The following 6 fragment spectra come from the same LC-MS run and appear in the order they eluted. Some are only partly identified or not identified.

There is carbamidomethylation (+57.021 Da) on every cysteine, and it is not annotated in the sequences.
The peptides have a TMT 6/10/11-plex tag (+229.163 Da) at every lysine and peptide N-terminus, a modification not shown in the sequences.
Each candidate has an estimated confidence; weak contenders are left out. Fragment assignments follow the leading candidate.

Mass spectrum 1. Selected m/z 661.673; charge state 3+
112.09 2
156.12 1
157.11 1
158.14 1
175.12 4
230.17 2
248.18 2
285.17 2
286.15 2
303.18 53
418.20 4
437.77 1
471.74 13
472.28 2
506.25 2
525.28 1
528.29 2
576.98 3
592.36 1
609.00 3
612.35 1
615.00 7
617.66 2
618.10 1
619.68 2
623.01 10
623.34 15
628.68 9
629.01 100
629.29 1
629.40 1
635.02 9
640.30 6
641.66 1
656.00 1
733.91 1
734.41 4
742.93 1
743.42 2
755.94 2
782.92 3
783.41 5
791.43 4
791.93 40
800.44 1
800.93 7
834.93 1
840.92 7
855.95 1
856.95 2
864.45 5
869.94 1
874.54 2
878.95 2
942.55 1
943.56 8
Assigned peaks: imm R-NH3 = 112.09, y1-H2O+ = 157.11, y1+ = 175.12, intact tag = 230.17, y2-H2O+ = 285.17, y2-NH3+ = 286.15, y2+ = 303.18, y3+ = 418.20, b4++ = 437.77, y8++ = 471.74, b5-H3PO4++ = 472.28, y9-H3PO4++ = 506.25, internal-PGRVD = 525.28, precursor-H3PO4+++ = 629.01, internal-PGRVDD = 640.30, precursor-NH3+++ = 656.00, b10-H3PO4++ = 734.41, b11-H3PO4++ = 791.93, b11++ = 840.92, b4+ = 874.54, b5-H3PO4+ = 943.56
Top hit: AKSES[Phospho]PGRVDDQR
Probability correct: 90%
Alternative assignments: -
Theoretical neutral mass: 1981.9988 Da; Species: Danio rerio; Measured neutral mass: 1981.997 Da

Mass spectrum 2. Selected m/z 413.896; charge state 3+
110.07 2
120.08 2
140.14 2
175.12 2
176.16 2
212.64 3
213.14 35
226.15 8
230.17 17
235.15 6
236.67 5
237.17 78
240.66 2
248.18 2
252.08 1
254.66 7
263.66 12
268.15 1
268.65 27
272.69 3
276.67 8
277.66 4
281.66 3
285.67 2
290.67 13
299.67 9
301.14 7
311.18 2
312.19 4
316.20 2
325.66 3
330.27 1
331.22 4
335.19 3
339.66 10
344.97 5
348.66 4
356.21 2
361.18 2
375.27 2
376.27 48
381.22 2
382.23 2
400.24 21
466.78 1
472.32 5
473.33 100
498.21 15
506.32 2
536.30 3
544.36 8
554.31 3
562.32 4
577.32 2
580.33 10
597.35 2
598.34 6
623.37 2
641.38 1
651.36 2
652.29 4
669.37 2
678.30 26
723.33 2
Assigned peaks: intact tag = 230.17, y2++ = 237.17, y3++ = 272.69, b1+ = 331.22, y1+ = 376.27, b2-H3PO4+ = 400.24, y2+ = 473.33, b2+ = 498.21, y3+ = 544.36, b4-H3PO4+ = 598.34, b5-H3PO4+ = 669.37, b4-H2O+ = 678.30
Top hit: TS[Phospho]PTAPK
Probability correct: 99%
Alternative assignments: -
Theoretical neutral mass: 1238.6677 Da; Measured neutral mass: 1238.666 Da

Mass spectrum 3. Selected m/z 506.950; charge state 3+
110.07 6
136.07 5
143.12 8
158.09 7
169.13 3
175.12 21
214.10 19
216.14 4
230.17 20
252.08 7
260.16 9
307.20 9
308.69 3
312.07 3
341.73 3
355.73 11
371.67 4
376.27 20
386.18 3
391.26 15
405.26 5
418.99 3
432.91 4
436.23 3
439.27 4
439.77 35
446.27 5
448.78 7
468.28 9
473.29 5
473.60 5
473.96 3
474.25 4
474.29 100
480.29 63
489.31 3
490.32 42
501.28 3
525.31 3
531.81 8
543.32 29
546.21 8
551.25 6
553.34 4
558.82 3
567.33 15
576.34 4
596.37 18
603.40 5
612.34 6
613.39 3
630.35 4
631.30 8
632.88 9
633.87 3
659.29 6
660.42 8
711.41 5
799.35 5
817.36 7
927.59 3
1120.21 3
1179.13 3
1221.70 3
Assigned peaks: y1-NH3+ = 158.09, y1+ = 175.12, intact tag = 230.17, b3++ = 307.20, b4++ = 355.73, b5++ = 405.26, b6-H3PO4++ = 439.77, y4+ = 446.27, precursor-H3PO4+++ = 474.29, y5-H2O+ = 525.31, b8-H3PO4++ = 531.81, y5+ = 543.32, b9-H3PO4++ = 567.33, b3-NH3+ = 596.37, y6-H3PO4+ = 612.34, b3+ = 613.39, y7-H3PO4+ = 711.41
Top hit: RLNPVS[Phospho]PSALR
Probability correct: 99%
Alternative assignments: -
Theoretical neutral mass: 1517.8282 Da; Species: Danio rerio; Measured neutral mass: 1517.828 Da

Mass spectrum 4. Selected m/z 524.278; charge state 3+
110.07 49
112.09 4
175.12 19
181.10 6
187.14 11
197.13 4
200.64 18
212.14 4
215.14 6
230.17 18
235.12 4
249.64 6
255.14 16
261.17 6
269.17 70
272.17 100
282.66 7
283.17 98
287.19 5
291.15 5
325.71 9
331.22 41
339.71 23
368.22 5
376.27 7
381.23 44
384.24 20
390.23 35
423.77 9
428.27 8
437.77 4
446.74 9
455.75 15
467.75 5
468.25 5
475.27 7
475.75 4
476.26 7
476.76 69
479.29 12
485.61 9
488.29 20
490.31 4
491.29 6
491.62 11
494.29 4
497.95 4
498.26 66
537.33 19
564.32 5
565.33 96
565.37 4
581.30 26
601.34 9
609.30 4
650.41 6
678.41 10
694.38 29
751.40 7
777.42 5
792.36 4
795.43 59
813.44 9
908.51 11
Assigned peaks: imm H = 110.07, imm R-NH3 = 112.09, y1+ = 175.12, internal-IT-CO = 187.14, internal-IT-H2O = 197.13, internal-IT = 215.14, intact tag = 230.17, internal-PH = 235.12, y4++ = 249.64, y2-NH3+ = 255.14, y2+ = 272.17, b3++ = 283.17, y5-H3PO4++ = 291.15, b1+ = 331.22, b4++ = 339.71, b5-H2O++ = 381.23, b5++ = 390.23, b2+ = 428.27, b6-H2O++ = 437.77, b7-H3PO4++ = 488.29, precursor-H3PO4+++ = 491.62, y4+ = 498.26, a3+ = 537.33, b3+ = 565.33, y5-H3PO4+ = 581.30, b9-H3PO4++ = 601.34, a4+ = 650.41, b4+ = 678.41, y6-H3PO4+ = 694.38, y6+ = 792.36, y7-H3PO4+ = 795.43, y8-H3PO4+ = 908.51
Top hit: TPHITLT[Phospho]PEPR
Probability correct: 99%
Alternative assignments: -
Theoretical neutral mass: 1569.8119 Da; Species: Danio rerio; Measured neutral mass: 1569.812 Da

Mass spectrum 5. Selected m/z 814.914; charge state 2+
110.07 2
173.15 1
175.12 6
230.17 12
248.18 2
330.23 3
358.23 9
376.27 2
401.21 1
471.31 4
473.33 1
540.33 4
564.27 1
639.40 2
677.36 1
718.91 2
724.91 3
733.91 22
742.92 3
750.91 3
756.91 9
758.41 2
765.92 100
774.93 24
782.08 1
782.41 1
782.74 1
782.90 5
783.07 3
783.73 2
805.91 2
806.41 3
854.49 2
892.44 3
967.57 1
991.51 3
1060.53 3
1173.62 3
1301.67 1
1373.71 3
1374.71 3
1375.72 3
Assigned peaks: y1+ = 175.12, intact tag = 230.17, a1+ = 330.23, b1+ = 358.23, b2+ = 471.31, b3-H3PO4+ = 540.33, y5+ = 564.27, b4-H3PO4+ = 639.40, y6+ = 677.36, precursor-H3PO4++ = 765.92, precursor-H2O++ = 805.91, precursor-NH3++ = 806.41, b6-H3PO4+ = 854.49, y8+ = 892.44, b7-H3PO4+ = 967.57, y9+ = 991.51, y10-H3PO4+ = 1060.53, y11-H3PO4+ = 1173.62
Top hit: QLS[Phospho]VSQLSSSQR
Probability correct: 99%
Alternative assignments: -
Theoretical neutral mass: 1627.8134 Da; Species: Danio rerio; Measured neutral mass: 1627.813 Da

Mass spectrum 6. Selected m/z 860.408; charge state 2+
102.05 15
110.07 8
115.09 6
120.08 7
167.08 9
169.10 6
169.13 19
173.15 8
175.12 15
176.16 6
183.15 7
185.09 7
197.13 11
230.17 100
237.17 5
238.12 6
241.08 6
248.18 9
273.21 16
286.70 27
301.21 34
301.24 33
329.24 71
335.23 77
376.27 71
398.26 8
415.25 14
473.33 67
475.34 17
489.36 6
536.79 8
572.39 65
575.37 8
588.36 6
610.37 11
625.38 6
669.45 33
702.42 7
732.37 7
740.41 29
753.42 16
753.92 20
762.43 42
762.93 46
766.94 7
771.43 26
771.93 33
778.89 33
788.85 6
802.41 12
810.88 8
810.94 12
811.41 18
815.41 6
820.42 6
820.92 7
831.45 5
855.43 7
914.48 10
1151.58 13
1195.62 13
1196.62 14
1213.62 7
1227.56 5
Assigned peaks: y1+ = 175.12, intact tag = 230.17, a1+ = 301.24, b1+ = 329.24, b4-H3PO4+ = 610.37, y6+ = 732.37, precursor-H3PO4++ = 811.41, y7-H3PO4+ = 815.41, y8-H3PO4+ = 914.48
Top hit: VPT[Phospho]TVT[Phospho]NAVSWR
Probability correct: 40%
Alternative assignments: VPTT[Phospho]VT[Phospho]NAVSWR, probability 40%; VPT[Phospho]TVTNAVS[Phospho]WR, probability 5%; none of these, probability 15%
The fragments leave the site open.
Species: Danio rerio; Measured neutral mass: 1718.801 Da

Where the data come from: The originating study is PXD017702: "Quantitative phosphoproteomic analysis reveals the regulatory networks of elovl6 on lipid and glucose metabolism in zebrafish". The analysed material came from Danio rerio. Conditions of this sample: material: liver; extract: IMAC phosphopeptide enrichment; tmt mix: wild type and elovl6 knockout livers. Proteolysis: trypsin. Mass spectrometer: Q Exactive Plus. Fragmentation method: HCD.